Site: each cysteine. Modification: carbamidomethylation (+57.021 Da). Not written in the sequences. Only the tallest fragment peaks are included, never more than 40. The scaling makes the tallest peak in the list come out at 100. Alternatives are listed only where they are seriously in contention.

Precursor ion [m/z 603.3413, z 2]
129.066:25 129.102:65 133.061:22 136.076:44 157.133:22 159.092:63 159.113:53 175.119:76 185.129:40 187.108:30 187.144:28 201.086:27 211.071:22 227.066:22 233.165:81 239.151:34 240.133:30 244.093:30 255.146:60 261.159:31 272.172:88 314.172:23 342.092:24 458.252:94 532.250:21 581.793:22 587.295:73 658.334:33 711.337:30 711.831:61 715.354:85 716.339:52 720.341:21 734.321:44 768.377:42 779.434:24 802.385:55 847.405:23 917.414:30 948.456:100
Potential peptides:
1) LAEIYAGVEIK: good, 90%
PTMs: none | Chemical formula: C56H92N12O17 | Theoretical neutral mass: 1204.6703 Da | Matched intensity: 12% | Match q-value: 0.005 | Protein match: Piwi-like protein Siwi (Siwi, A8D8P8) | Position in protein: 762-772 | Order taken from the database: L1-A2, Y5-K11
Fragment matches:
779.43: y7
185.13: b2 +LA
314.17: b3 +E
129.10: y1-18
157.13: a2
136.08: immonium Y
Probable co-eluting peptide: QKAEVYSHVHMELISVDQDSGAEWPR (5+), giving y1 175.12, y2 272.17, y3 458.25, y4 587.30, y5 658.33, y6 715.35, y7 802.39, y8 917.41

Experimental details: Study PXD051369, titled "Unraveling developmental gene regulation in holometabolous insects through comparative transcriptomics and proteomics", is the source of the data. organism=Bombyx mori. Sample details: material: whole animal; time: egg, freshly laid (white); stage: egg. The sample was digested using trypsin. The instrument in this experiment was Orbitrap Exploris 480; ions were fragmented by HCD.